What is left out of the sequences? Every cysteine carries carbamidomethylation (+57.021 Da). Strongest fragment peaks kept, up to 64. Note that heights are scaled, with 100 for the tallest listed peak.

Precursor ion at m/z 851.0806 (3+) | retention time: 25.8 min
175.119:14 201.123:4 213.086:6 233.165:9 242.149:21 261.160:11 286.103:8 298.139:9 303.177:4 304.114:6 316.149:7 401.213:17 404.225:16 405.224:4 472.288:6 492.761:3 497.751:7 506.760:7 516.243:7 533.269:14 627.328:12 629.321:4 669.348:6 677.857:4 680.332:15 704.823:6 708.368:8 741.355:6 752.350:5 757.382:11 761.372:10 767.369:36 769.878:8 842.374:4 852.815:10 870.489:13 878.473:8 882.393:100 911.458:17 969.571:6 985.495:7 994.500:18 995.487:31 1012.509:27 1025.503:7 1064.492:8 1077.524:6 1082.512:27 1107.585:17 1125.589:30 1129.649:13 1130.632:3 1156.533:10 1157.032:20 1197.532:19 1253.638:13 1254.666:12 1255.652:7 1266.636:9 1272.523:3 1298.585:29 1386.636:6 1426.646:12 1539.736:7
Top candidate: LFLDHDK(ac)TLQTDSIDSFETQR
Posterior probability: 0.95
Lower-ranked matches: (ac)-LFLDHDKTLQTDSIDSFETQR [0.05]
The peaks do not settle the modification site.
Mods: acetylation on K7 | Mass error: -1.5 ppm | Share of listed intensity explained: 74% | Cleavages seen: 16 of 20 | From protein: Retinoblastoma-associated protein (RB1, P06400) | Protein positions: 335-355 | Stretches of unproven order: L1-F2, L3-D6
Identified fragments (best match): 175.12 is y1, 201.12 is internal-SI, 233.17 is a2, 242.15 is internal-LQ, 261.16 is b2, 286.10 is internal-TDS-H2O, 298.14 is internal-DSI-H2O, 303.18 is y2, 304.11 is internal-TDS, 316.15 is internal-DSI, 404.23 is y3, 497.75 is b8-H2O^2, 506.76 is b8^2, 516.24 is y4-NH3, 533.27 is y4, 627.33 is b10^2, 669.35 is b11-NH3^2, 677.86 is b11^2, 680.33 is y5, 704.82 is y12-H2O^2, 741.36 is b6, 761.37 is y13-H2O^2, 767.37 is y6, 769.88 is b13-H2O^2, 882.39 is y7, 911.46 is b7, 994.50 is b8-H2O, 995.49 is y8, 1012.51 is b8, 1064.49 is y9-H2O, 1082.51 is y9, 1107.59 is b9-H2O, 1125.59 is b9, 1197.53 is y10, 1253.64 is b10, 1298.59 is y11, 1426.65 is y12, 1539.74 is y13

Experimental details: Organism(s): Homo sapiens. The sample: run type: fraction series; strain: Jurkat; material: cell lysate; extract: ubiquitinated peptides (COFRADIC enrichment); method: Q Exactive. Protein cleavage by trypsin. Fragmentation type: HCD.